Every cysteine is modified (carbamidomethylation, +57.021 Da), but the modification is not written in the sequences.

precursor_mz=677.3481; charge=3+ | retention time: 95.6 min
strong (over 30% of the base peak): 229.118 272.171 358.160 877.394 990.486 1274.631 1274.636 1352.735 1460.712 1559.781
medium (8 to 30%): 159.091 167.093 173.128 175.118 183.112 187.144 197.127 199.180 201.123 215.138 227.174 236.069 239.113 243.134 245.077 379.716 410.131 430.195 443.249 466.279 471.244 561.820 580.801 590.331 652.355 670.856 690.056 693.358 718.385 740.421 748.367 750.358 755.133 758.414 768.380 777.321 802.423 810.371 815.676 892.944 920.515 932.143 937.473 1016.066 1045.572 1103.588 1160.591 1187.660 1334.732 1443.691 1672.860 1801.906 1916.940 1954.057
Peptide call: LDEIVWNGLLENTDKDR
Match probability: 99%
Mods: none
Chemical formula: C88H140N24O31
Intensity explained: 56%
Cleavages seen: 11 of 16
Specificity: one end was not made by the enzyme
Fragment assignments: 175.118 [y(1) +R] | 748.367 [y(6)] | 877.394 [y(7) +E] | 990.486 [y(8) +L] | 1160.591 [y(10) +GL] | 580.801 [y(10) 2+] | 1274.636 [y(11) +N] | 1460.712 [y(12) +W] | 1559.781 [y(13) +V] | 1672.860 [y(14) +I] | 1801.906 [y(15) +E] | 1916.940 [y(16) +D] | 229.118 [b(2) +LD] | 358.160 [b(3) +E] | 471.244 [b(4) +I] | 430.195 [y(7)-H2O 2+] | 1443.691 [y(12)-NH3] | 892.944 [y(15)-NH3 2+] | 201.123 [a(2)] | 443.249 [a(4)] | 199.180 [int(LL-CO)] | 215.138 [int(EI-CO)] | 227.174 [int(LL)] | 243.134 [int(EI)] | 245.077 [int(DE)] | 159.091 [immonium W]

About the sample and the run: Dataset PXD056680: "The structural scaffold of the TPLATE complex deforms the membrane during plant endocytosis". The sample analysed here came from Arabidopsis thaliana. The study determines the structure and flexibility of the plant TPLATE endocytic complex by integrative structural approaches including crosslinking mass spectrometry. Protein digestion was performed with trypsin. Fragmentation: HCD.